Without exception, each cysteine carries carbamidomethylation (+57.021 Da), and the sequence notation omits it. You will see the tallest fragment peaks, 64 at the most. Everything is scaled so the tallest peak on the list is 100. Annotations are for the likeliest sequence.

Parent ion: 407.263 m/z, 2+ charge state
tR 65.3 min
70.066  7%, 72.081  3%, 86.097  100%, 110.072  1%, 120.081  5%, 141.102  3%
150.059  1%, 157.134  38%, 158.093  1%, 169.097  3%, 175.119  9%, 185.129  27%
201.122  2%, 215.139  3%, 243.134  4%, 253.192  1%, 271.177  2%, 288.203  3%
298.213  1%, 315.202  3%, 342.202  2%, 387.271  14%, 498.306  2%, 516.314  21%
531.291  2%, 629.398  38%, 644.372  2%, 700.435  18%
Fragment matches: -
Best match: unknown
Observed mass: 812.511 Da

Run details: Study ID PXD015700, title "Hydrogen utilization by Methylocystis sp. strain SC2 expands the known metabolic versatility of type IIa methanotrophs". Sample source (organism): Methylocystis hydrogenophila. Sample details: strain: SC2; material: cells. The sample was digested using trypsin. The data come from Q Exactive.